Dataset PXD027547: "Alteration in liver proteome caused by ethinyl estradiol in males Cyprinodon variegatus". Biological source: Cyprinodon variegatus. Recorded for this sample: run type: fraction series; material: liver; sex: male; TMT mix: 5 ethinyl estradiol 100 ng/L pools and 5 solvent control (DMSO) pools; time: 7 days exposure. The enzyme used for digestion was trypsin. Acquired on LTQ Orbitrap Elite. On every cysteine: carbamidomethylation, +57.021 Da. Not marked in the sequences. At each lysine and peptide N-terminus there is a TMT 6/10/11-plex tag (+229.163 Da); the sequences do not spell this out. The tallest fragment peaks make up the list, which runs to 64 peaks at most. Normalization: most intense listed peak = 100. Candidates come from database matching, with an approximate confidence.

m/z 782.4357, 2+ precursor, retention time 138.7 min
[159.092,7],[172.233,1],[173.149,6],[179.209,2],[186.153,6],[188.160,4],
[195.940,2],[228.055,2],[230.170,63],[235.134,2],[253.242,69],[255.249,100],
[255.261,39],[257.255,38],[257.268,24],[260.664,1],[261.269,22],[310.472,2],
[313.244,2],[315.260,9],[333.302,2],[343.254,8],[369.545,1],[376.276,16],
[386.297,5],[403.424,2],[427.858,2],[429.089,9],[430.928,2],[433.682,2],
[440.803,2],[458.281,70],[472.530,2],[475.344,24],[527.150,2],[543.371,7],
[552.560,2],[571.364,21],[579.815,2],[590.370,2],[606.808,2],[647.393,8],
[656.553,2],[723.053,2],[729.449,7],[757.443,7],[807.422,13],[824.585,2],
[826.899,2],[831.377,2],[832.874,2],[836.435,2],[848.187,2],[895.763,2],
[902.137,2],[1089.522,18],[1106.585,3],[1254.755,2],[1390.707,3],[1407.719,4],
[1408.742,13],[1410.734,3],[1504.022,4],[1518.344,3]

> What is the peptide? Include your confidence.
{"LDLWCGDVK": 0.99}

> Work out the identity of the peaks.
b(2) 458.281
whole tag 230.170
y(2) 475.344
b(3) 571.364
b(7) 1089.522
y(1) 376.276
y(5) 807.422
a(1) 315.260
b(1) 343.254
y(4) 647.393
b(4) 757.443
imm(W) 159.092
a(3) 543.371
a(4) 729.449
y(7) 1106.585
y(3) 590.370